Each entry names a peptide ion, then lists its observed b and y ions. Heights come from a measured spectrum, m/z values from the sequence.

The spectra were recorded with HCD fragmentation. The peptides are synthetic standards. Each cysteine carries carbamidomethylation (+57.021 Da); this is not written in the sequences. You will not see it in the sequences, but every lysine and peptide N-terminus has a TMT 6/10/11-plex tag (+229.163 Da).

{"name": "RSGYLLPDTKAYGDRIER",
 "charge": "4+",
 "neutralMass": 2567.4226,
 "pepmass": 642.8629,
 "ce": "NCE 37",
 "mz": [175.119,265.666,287.177,347.198,386.271,403.740,417.246,460.282,479.939,550.632,566.322,573.347,666.035,693.388,718.069,719.404,728.393,798.778,806.472,825.444,881.986,919.556,998.549,1131.636],
 "y": [100.0,6.7,46.7,20.0,13.3,60.0,20.0,66.7,93.3,60.0,40.0,13.3,13.3,20.0,13.3,33.3,13.3,40.0,40.0,80.0,6.7,20.0,6.7,20.0],
 "annotation": ["y1","b3^2","y4^2","b4^2","b1","b5^2","y3","b6^2","y10^3","y12^3","b8^2","y4","b14^3","b4","b15^3","y10^2","y17^3","b17^3","b5","y12^2","y13^2","b6","b14^2","b8"]}

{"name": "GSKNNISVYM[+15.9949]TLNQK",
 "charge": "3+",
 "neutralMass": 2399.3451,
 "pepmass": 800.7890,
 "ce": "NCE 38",
 "mz": [287.192,366.234,374.224,376.276,423.266,480.287,504.334,536.829,580.345,618.377,629.880,711.411,731.461,784.929,832.509,835.443,845.525,959.567,979.544,1072.651,1159.684,1258.752],
 "y": [3.0,1.0,4.0,33.0,6.0,51.0,19.0,33.0,100.0,41.0,51.0,33.0,25.0,6.0,20.0,2.0,2.0,9.0,3.0,5.0,7.0,3.0],
 "annotation": ["b1","y4^2","b2","y1","b4^2","b5^2","y2","b6^2","b7^2","y3","b8^2","b9^2","y4","b10^2","y5","y12^2","b4","b5","y6","b6","b7","b8"]}

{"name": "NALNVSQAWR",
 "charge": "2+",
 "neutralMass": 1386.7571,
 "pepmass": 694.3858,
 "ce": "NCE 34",
 "mz": [175.119,344.213,361.198,415.250,432.235,528.334,560.294,642.377,647.326,741.446,746.394,828.478,860.437,956.536,973.521,1027.573,1044.558,1213.653],
 "y": [100.0,69.0,14.0,65.0,13.0,46.0,8.0,76.0,21.0,40.0,14.0,24.0,30.0,22.0,23.0,34.0,25.0,14.0],
 "annotation": ["y1","b1","y2","b2","y3","b3","y4","b4","y5","b5","y6","b6","y7","b7","y8","b8","y9","b9"]}

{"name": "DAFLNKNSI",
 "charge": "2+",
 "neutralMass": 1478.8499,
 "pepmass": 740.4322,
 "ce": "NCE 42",
 "mz": [219.134,345.197,416.234,563.303,574.347,631.369,674.885,676.387,690.435,790.430,804.478,917.562,1064.630,1135.667,1261.730],
 "y": [2.0,100.0,72.0,74.0,7.0,9.0,4.0,31.0,13.0,18.0,18.0,9.0,4.0,6.0,1.0],
 "annotation": ["y2","b1","b2","b3","b6^2","b7^2","b8^2","b4","y4","b5","y5","y6","y7","y8","b7"]}

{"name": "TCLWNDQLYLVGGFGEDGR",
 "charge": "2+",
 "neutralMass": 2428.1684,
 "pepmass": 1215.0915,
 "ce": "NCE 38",
 "mz": [175.119,232.140,331.218,347.167,491.249,533.231,604.333,680.300,737.321,790.412,794.343,893.411,904.455,1006.495,1019.482,1147.540,1169.559,1260.624,1282.643,1410.701,1423.688,1525.728,1536.772,1639.771,1825.850],
 "y": [26.0,100.0,33.0,11.0,60.0,6.0,45.0,3.0,8.0,22.0,24.0,18.0,17.0,12.0,49.0,31.0,12.0,19.0,9.0,25.0,10.0,7.0,6.0,7.0,5.0],
 "annotation": ["y1","y2","b1","y3","b2","y5","b3","y6","y7","b4","y8","y9","b5","y10","b6","b7","y11","b8","y12","y13","b9","y14","b10","y15","y16"]}

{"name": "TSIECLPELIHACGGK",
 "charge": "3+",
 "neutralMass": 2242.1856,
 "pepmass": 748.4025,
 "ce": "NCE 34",
 "mz": [331.218,376.276,418.250,429.726,433.297,486.268,490.319,531.334,542.810,650.349,655.858,660.377,721.386,761.910,792.415,797.429,820.407,858.445,933.491,971.529,1159.587,1272.671,1310.709,1385.755],
 "y": [5.0,5.0,6.0,88.0,8.0,10.0,33.0,11.0,9.0,91.0,14.0,17.0,100.0,22.0,7.0,14.0,37.0,54.0,77.0,11.0,28.0,27.0,8.0,26.0],
 "annotation": ["b1","y1","b2","y6^2","y2","y7^2","y3","b3","y8^2","y4","y10^2","b4","y5","b11^2","y12^2","b12^2","b5","y6","b6","y7","b8","b9","y10","b10"]}

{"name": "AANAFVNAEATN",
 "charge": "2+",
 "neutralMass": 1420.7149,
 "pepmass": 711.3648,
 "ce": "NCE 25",
 "mz": [133.061,234.108,301.207,305.146,372.244,434.188,486.287,505.225,557.324,619.268,704.393,803.461,917.504,988.541,1117.584,1188.621],
 "y": [35.9,79.3,3.8,26.4,3.8,7.6,9.4,5.7,26.4,3.8,86.8,100.0,47.2,35.9,64.2,41.5],
 "annotation": ["y1","y2","b1","y3","b2","y4","b3","y5","b4","y6","b5","b6","b7","b8","b9","b10"]}

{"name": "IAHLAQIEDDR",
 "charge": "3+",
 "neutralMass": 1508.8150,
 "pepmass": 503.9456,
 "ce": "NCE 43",
 "mz": [175.119,276.179,290.146,332.721,343.254,368.239,405.173,414.291,432.269,534.215,551.350,647.299,664.434,735.471,775.358,846.395],
 "y": [33.0,34.0,44.0,11.0,31.0,6.0,7.0,100.0,1.0,7.0,59.0,11.0,4.0,3.0,8.0,14.0],
 "annotation": ["y1","b3^2","y2","b4^2","b1","b5^2","y3","b2","b6^2","y4","b3","y5","b4","b5","y6","y7"]}

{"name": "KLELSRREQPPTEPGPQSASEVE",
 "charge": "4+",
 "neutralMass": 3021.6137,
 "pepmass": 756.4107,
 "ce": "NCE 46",
 "mz": [148.060,247.129,294.218,415.281,447.963,471.823,490.977,515.339,533.663,566.014,587.428,593.390,598.365,632.047,671.440,675.062,700.512,707.412,726.420,735.961,758.771,799.991,801.457,829.555,897.044,1012.089,1060.615,1089.126],
 "y": [39.0,23.0,5.0,10.0,3.0,3.0,5.0,2.0,7.0,5.0,10.0,6.0,8.0,14.0,10.0,81.0,3.0,25.0,100.0,14.0,11.0,13.0,12.0,13.0,3.0,15.0,3.0,6.0],
 "annotation": ["y1","y2","b1^2","b3^2","b7^3","b4^2","b8^3","b5^2","b9^3","b10^3","b1","b6^2","b11^3","b12^3","b7^2","b13^3","b2","b14^3","b15^3","b8^2","b16^3","b9^2","b17^3","b3","b11^2","b13^2","b14^2","b15^2"]}